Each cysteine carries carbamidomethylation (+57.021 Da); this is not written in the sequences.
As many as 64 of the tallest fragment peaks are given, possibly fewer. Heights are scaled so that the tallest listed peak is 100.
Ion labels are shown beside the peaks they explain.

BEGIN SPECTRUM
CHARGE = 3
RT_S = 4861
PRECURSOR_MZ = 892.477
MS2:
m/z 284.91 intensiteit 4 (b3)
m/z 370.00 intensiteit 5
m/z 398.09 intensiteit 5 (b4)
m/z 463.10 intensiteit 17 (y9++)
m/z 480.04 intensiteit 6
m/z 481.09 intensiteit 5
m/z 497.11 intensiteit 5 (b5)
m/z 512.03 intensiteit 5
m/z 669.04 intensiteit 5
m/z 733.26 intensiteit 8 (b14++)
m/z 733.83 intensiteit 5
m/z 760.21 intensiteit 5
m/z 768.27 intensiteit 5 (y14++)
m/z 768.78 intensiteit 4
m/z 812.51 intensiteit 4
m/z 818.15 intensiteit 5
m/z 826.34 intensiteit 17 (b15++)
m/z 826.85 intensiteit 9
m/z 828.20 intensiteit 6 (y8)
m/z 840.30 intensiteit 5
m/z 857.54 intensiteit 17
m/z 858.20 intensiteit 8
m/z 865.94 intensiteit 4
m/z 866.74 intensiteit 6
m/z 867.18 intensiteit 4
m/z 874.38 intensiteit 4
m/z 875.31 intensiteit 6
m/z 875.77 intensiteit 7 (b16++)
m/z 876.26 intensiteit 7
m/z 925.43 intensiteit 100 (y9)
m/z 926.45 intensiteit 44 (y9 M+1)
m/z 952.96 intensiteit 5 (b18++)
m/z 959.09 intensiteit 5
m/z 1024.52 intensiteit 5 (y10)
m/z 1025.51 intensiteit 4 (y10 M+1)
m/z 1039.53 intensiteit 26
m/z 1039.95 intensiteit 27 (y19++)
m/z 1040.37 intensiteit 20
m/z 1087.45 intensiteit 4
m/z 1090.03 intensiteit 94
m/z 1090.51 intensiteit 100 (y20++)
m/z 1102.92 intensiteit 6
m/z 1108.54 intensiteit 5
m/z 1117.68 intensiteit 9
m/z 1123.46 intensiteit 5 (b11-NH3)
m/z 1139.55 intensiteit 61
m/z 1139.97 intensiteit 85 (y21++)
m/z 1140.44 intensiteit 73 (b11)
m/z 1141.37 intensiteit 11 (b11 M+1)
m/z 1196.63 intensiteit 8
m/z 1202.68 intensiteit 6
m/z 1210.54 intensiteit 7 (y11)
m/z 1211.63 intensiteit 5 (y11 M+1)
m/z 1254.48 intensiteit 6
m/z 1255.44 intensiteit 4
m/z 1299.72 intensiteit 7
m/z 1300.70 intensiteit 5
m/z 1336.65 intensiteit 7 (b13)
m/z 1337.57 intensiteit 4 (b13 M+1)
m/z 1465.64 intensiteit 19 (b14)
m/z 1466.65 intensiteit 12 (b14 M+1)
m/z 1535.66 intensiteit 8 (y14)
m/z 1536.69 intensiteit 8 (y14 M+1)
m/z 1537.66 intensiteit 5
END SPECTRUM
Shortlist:
  IGNIVTN(-nh3)GPYKPVEWVPGSHVTTVK, speculative, 35%

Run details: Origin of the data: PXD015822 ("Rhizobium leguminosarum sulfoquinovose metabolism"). The sample originates from Rhizobium cf. leguminosarum. Sample conditions: material: whole cell lysate; treatment: sulfoquinovose. The proteins had been digested by trypsin. These are CID spectra acquired on LTQ Orbitrap Elite. Low-resolution MS/MS; allow 0.5 m/z on fragment masses.